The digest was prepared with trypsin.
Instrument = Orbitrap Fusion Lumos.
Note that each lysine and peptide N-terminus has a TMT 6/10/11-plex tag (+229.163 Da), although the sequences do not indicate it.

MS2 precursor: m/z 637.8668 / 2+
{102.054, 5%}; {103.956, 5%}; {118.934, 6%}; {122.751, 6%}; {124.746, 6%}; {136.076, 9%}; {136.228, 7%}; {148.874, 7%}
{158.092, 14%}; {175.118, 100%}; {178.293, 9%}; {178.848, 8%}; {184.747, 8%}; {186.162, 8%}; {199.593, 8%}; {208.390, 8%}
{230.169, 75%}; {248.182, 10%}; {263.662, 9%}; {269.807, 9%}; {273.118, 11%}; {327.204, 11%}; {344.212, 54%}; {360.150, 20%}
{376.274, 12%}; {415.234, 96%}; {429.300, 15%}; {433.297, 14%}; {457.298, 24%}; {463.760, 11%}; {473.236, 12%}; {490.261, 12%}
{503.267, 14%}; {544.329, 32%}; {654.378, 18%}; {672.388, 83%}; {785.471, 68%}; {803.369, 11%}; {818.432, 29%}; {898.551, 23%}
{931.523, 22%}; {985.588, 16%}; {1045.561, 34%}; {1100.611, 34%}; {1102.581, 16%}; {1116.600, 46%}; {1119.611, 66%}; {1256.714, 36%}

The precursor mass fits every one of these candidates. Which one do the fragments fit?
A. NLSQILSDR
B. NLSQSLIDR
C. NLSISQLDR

(A)
Per candidate, the matched b and y ions number 12 for A, 9 for B and 8 for C.

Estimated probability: 0.99
Labelled peaks: {"158.09": "y1-NH3", "175.12": "y1", "230.17": "intact tag", "273.12": "y2-NH3", "344.21": "b1", "360.15": "y3-NH3", "429.30": "a2", "457.30": "b2", "473.24": "y4-NH3", "490.26": "y4", "544.33": "b3", "654.38": "b4-H2O", "672.39": "b4", "785.47": "b5", "818.43": "y7", "898.55": "b6", "931.52": "y8", "985.59": "b7", "1100.61": "b8"}